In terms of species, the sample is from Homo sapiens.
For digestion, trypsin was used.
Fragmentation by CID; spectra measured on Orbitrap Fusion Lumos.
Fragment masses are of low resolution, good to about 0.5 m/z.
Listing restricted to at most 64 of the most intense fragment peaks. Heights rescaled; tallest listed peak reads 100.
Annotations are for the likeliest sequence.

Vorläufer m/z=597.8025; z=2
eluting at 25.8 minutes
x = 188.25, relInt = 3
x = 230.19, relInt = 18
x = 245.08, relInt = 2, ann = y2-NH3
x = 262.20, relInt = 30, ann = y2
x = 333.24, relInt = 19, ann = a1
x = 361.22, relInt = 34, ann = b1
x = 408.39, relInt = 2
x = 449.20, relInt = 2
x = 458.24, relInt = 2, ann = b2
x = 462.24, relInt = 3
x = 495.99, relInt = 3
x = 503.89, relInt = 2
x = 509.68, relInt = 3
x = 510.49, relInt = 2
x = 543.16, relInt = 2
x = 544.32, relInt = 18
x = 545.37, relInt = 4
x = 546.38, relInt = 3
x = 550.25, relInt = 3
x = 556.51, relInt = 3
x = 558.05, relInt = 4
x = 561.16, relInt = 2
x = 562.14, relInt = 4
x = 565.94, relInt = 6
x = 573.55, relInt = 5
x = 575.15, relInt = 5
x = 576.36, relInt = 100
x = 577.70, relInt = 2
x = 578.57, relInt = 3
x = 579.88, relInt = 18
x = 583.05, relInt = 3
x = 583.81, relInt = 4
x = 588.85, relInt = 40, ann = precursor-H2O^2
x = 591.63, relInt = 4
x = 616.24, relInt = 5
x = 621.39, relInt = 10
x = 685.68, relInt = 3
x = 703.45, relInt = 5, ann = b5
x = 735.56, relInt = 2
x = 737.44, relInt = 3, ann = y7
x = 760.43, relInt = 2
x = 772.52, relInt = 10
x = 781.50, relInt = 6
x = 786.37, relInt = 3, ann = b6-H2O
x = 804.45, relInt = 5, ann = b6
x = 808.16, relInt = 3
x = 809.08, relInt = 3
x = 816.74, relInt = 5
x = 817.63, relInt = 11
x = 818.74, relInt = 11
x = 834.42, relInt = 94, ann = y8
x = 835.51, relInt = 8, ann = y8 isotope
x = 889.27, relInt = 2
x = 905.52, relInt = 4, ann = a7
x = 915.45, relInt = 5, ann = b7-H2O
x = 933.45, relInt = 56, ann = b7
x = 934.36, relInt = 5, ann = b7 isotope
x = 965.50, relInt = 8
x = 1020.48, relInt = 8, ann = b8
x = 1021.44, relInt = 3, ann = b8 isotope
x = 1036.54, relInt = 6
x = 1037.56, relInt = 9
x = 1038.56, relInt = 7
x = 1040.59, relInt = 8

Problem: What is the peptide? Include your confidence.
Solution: [TMT6plex]-MPSASTESR (0.99)

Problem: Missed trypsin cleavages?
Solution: It has none.

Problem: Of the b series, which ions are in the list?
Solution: b1, b2, b5, b6, b7 and b8.

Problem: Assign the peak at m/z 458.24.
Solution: m/z 458.24: b2, the first 2 residues (MP), charge 1+.